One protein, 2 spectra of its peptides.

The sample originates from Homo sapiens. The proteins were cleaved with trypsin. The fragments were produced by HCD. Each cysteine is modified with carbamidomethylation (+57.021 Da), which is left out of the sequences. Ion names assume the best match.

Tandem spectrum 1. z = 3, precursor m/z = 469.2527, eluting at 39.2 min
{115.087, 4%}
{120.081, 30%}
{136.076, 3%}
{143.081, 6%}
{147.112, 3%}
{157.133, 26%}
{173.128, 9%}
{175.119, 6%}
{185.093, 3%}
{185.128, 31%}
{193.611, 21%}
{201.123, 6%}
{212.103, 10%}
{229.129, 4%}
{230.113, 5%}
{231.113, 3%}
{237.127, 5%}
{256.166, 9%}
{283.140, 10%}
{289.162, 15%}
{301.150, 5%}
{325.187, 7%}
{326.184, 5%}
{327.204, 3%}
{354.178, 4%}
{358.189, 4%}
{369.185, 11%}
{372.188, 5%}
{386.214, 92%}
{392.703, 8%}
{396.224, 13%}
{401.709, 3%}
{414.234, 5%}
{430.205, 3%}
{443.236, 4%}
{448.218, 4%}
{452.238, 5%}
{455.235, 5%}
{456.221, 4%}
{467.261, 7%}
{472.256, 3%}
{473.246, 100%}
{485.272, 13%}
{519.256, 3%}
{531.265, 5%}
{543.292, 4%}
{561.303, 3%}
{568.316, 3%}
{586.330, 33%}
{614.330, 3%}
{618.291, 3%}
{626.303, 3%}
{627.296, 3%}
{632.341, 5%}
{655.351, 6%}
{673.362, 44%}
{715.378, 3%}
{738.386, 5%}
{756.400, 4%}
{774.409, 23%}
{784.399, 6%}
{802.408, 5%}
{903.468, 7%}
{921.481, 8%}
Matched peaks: {"y1 +R": 175.119, "y3 +GG": 289.162, "y4 +P": 386.214, "y4^2": 193.611, "y5 +S": 473.246, "y5^2": 237.127, "y6 +L": 586.330, "y7 +S": 673.362, "y8 +T": 774.409, "y9 +F": 921.481, "b2 +LA": 185.128, "b3 +A": 256.166, "b4 +A": 327.204, "b5 +S": 414.234, "b6 +A": 485.272, "b7 +F": 632.341, "y4-NH3": 369.185, "y5-H2O": 455.235, "y5-NH3": 456.221, "y6-H2O": 568.316, "y7-H2O": 655.351, "y8-H2O": 756.400, "y9-H2O": 903.468, "y9-H2O^2": 452.238, "b5-H2O": 396.224, "b6-H2O": 467.261, "b7-H2O": 614.330, "b8-H2O": 715.378, "b9-H2O": 802.408, "a2": 157.133, "internal AA-CO": 115.087, "internal AA": 143.081, "internal SL-CO": 173.128, "internal SP": 185.093, "internal SL": 201.123, "internal PGG": 212.103, "internal AAS": 230.113, "internal AAAS": 301.150, "imm(F)": 120.081}
Candidate: LAAASAFTSLSPGGR
Posterior probability: 99%

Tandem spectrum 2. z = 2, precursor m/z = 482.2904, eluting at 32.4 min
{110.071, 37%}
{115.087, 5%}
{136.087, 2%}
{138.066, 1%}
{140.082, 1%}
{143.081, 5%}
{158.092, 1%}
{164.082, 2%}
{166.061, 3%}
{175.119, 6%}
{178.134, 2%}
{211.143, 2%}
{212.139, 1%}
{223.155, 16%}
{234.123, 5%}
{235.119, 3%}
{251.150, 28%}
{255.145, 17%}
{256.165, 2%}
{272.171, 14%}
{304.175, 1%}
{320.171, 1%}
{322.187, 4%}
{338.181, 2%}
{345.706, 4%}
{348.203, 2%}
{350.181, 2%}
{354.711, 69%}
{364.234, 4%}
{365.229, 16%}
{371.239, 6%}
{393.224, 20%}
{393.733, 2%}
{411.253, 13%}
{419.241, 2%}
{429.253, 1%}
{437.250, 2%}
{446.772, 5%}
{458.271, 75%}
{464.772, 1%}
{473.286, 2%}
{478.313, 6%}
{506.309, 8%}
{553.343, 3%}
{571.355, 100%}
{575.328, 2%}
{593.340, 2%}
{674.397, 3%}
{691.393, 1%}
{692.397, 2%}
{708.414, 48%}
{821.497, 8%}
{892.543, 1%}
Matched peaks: {"y1 +R": 175.119, "y2 +P": 272.171, "y3 +V": 371.239, "y4 +S": 458.271, "y5 +L": 571.355, "y6 +H": 708.414, "y6^2": 354.711, "y7 +L": 821.497, "y7^2": 411.253, "y8 +A": 892.543, "y8^2": 446.772, "b2 +AA": 143.081, "b3 +L": 256.165, "b4 +H": 393.224, "b5 +L": 506.309, "b6 +S": 593.340, "y1-NH3": 158.092, "y2-NH3": 255.145, "y5-H2O": 553.343, "y6-NH3": 691.393, "y6-H2O^2": 345.706, "b6-H2O": 575.328, "b7-H2O": 674.397, "a2": 115.087, "a4": 365.229, "a5": 478.313, "prec-H2O^2": 473.286, "internal LH-CO": 223.155, "internal LH": 251.150, "internal HLS-H2O": 320.171, "internal ALH": 322.187, "internal HLS": 338.181, "internal LHL": 364.234, "internal HLSV": 437.250, "imm(H)": 110.071}
Candidate: AALHLSVPR
Posterior probability: 99%

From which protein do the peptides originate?
Glutamine amidotransferase-like class 1 domain-containing protein 3, mitochondrial (GATD3, P0DPI2).

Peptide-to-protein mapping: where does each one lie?
LAAASAFTSLSPGGR (12-26), AALHLSVPR (32-40).

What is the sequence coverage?
Sequence coverage is 9% (24 of 268 residues).